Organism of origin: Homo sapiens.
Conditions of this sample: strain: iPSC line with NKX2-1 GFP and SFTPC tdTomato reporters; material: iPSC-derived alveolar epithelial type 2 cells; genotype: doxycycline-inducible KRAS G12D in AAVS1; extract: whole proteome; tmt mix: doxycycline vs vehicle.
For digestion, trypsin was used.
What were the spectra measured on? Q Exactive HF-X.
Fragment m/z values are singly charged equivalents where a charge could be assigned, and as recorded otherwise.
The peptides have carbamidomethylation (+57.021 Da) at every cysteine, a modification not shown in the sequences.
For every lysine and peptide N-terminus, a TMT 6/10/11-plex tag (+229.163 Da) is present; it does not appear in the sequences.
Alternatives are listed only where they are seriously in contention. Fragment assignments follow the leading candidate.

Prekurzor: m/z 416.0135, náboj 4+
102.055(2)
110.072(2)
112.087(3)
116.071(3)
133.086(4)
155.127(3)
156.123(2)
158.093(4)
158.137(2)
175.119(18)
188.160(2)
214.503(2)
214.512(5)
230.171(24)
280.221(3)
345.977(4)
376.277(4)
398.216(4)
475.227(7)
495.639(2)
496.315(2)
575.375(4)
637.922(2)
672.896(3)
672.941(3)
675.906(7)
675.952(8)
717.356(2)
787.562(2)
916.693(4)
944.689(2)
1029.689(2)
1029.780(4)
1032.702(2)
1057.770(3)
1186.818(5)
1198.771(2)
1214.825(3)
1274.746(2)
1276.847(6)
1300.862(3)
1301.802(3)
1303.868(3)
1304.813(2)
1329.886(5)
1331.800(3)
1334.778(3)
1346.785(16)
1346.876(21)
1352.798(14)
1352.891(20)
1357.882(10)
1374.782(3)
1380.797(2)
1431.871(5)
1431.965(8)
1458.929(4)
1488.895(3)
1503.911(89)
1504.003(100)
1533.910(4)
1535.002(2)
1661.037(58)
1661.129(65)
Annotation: 175.119 -> y1 +R, 475.227 -> y5, 717.356 -> y7 +LE, 944.689 -> b2 +KK, 1057.770 -> b3 +L, 1186.818 -> b4 +E, 1300.862 -> b6 +GG, 1357.882 -> b7 +G, 496.315 -> b8^3+ +E, 158.093 -> y1-NH3, 916.693 -> a2, 1029.780 -> a3, 1329.886 -> a7, 1661.037 -> precursor, 102.055 -> Imm-E, 112.087 -> Imm-R-NH3, 230.171 -> cleaved tag
Possible identities:
- KKLEGGGER: 90%
Mods: only the fixed ones; Calculated monoisotopic mass: 1660.0240 Da; Error: +0.5 ppm; Matched intensity: 26%; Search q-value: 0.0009; Source protein: Histone H1.10 (H1-10, Q92522); Protein positions: 119-127; Species: Homo sapiens; Measured neutral mass: 1660.025 Da; Stretches of unproven order: K1-K2